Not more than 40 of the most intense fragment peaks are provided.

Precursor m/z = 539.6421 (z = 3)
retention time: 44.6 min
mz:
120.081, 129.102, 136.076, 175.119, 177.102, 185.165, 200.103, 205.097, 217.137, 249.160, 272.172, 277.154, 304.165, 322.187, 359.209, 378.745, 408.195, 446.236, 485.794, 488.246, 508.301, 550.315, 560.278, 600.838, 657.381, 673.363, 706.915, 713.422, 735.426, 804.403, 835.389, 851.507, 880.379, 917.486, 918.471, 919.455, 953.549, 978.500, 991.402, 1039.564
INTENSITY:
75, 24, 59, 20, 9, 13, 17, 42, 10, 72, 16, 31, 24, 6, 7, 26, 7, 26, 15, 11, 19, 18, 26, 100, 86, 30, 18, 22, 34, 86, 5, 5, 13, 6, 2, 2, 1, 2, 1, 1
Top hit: FGVITEVDIKRPSR
Est. probability: 0.99
Other contenders: none
Mods: none; Theoretical neutral mass: 1615.9046 Da; Error: -0.1 ppm; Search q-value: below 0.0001; Protein match: RNA-binding protein 15 (Rbm15, Q0VBL3); Location: 396-409; Observed mass: 1615.904 Da
Labelled peaks: 120.08 = F immonium | 175.12 = y1 | 177.10 = a2 | 205.10 = b2 | 304.17 = b3 | 378.75 = y6^2 | 485.79 = y8^2 | 550.32 = y9^2 | 600.84 = y10^2 | 657.38 = y11^2 | 706.92 = y12^2 | 735.43 = y13^2 | 953.55 = y8-17

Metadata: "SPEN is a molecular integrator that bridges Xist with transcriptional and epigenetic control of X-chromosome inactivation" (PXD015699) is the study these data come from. Sample from Mus musculus. The sample: material: nuclear extract; extract: GFP-trap immunoprecipitate. Protease used: trypsin. Data were collected with HCD fragmentation on Q Exactive HF-X.